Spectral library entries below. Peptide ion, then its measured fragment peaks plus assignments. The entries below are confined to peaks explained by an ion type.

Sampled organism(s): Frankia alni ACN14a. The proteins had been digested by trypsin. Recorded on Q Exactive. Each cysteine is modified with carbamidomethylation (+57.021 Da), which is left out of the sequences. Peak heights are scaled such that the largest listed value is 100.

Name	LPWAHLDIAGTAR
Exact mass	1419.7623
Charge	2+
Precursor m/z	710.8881
mass	intensity	annotation
110.072	24	H immonium
158.093	10	y_1-17
159.092	100	W immonium
175.119	49	y_1
183.149	18	a_2
211.144	19	b_2
284.139	10	int. PW
355.176	14	int. PWA
468.263	12	b_4
477.263	25	y_9^2+
588.351	20	y_6
605.318	13	b_5
654.348	46	y_12^2+
701.883	10	prec-18^2+
703.377	35	y_7
816.455	31	y_8
953.518	44	y_9
1024.553	26	y_10
1210.633	17	y_11
//
Confidence: 99%

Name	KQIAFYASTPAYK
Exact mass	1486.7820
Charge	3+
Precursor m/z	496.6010
mass	intensity	annotation
120.081	28	b_2-18^2+
129.102	13	y_1-18
136.076	100	Y immonium
141.102	7	int. PA-28
147.113	7	y_1
159.076	3	int. AS
169.097	15	int. PA
171.076	4	int. ST-18
189.088	5	int. ST
239.636	6	y_4^2+
292.165	3	y_2-18
310.176	13	y_2
332.160	6	int. PAY
370.245	4	b_3
381.215	5	y_3
441.283	11	b_4
478.266	38	y_4
579.314	7	y_5
588.352	35	b_5
666.345	19	y_6
719.375	4	y_7-18
737.383	15	y_7
751.415	15	b_6
//
Confidence: 99%

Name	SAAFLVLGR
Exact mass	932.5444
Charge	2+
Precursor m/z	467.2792
mass	intensity	annotation
72.082	100	V immonium
86.097	54	L/I immonium
112.087	6	R-17 immonium
120.081	49	F immonium
141.066	3	b_2-18
158.093	5	y_1-17
159.077	4	b_2
175.119	31	y_1
230.112	3	b_3
232.141	4	y_2
345.225	11	y_3
//
Confidence: 95%

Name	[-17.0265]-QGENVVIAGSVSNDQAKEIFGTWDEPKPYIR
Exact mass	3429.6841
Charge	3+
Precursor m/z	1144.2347
mass	intensity	annotation
298.104	3	b_3
384.150	5	a_4
394.135	3	b_4-18
395.119	2	b_4-17
412.146	22	b_4
442.752	2	y_7-18^2+
483.219	17	a_5
493.203	2	b_5-18
511.214	100	b_5
548.319	10	y_4
582.288	4	a_6
593.257	3	b_6-17
610.283	32	b_6
681.347	2	y_11^2+
723.367	8	b_7
754.881	2	y_12^2+
773.468	15	y_6
794.405	2	b_8
902.510	16	y_7
1017.536	5	y_8
1031.028	2	y_17-17^2+
1039.538	4	y_17^2+
1097.056	2	y_18^2+
1154.079	2	y_19^2+
1197.599	8	y_20^2+
1203.616	5	y_9
1247.128	4	y_21^2+
1290.640	5	y_22^2+
1304.665	2	y_10
1310.149	2	y_23-18^2+
1310.647	4	y_23-17^2+
1319.152	23	y_23^2+
1345.665	4	y_24-18^2+
1354.672	33	y_24^2+
1361.686	10	y_11
1402.209	2	y_25-18^2+
1402.705	6	y_25-17^2+
1411.213	26	y_25^2+
1451.740	2	y_26-18^2+
1460.747	15	y_26^2+
1508.756	12	y_12
1621.838	6	y_13
1750.886	6	y_14
1878.987	3	y_15
1950.020	2	y_16
2078.069	2	y_17
//
Confidence: 99%